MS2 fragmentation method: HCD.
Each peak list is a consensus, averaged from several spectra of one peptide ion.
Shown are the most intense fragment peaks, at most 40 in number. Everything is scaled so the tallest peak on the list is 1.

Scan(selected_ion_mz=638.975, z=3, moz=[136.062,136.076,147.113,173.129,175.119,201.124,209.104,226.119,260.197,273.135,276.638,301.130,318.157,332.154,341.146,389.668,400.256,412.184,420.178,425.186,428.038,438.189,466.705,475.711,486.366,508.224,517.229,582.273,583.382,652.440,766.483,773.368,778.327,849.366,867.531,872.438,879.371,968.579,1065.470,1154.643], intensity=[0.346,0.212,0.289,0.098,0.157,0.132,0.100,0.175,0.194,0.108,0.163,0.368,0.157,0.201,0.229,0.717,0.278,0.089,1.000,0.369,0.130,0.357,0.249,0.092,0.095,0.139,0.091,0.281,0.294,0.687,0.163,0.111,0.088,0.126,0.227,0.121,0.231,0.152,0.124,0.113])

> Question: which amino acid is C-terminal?
Lysine, i.e. K.

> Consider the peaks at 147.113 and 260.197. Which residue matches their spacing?
The step is 113.084; leucine or isoleucine (L/I) has residue mass 113.084 and matches it.

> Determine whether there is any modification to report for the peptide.
Modified: yes (phosphorylation on S12).

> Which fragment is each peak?
y1 at 147.113, y2 at 260.197, y4 at 486.366, b2 at 301.130, b3 at 438.189, b5++ at 332.154, b6 at 778.327, b6++ at 389.668, b7 at 849.366, b7++ at 425.186, b8++ at 475.711, y6-H3PO4 at 652.440, y7-H3PO4 at 766.483, y8-H3PO4 at 867.531, y9-H3PO4 at 968.579, y11-H3PO4 at 1154.643, b3-H2O at 420.178, b4-H2O at 517.229, b8-H2O++ at 466.705, a2 at 273.135, internal PQ at 226.119, internal PQD at 341.146, internal PQDA at 412.184, Imm-Y at 136.076

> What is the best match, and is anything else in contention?
HYHPQDATTNPS(+79.97)LLLK
ID confidence: 98%

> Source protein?
Transaldolase A (talA, P0A867), residues 25 to 40.

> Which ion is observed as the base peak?
That peak, m/z 420.178, is b3-H2O: the first 3 residues (HYH), charge 1+ after loss of water.